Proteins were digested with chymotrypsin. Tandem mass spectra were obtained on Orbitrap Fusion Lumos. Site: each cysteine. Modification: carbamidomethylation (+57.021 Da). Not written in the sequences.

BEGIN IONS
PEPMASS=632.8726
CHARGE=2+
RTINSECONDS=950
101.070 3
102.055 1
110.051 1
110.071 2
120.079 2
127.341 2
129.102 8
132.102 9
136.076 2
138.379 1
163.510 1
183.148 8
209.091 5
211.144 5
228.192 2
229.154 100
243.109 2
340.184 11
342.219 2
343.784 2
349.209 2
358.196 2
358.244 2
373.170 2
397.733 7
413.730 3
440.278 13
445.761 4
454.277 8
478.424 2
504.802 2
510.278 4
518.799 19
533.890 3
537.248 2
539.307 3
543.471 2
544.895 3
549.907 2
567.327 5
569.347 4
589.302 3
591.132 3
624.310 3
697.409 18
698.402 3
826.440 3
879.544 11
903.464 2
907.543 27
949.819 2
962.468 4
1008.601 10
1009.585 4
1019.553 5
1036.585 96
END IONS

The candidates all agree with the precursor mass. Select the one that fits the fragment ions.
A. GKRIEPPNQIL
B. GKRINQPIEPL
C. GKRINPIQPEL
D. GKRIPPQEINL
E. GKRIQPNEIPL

(B)
Counting the matched b and y ions gives 3 for A, 13 for B, 7 for C, 3 for D and 7 for E.

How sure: secure, 99%
Assignments:
mz,ion
101.070,Imm-Q
102.055,Imm-E
132.102,y1
211.144,y2-H2O
229.154,y2
243.109,int NQ
340.184,y3-H2O
342.219,b3
349.209,b6++
358.196,y3
397.733,b7++
445.761,b8-NH3++
454.277,b8++
510.278,b9-NH3++
518.799,b9++
567.327,b10++
569.347,b5
697.409,b6
879.544,a8
907.543,b8
1019.553,b9-NH3
1036.585,b9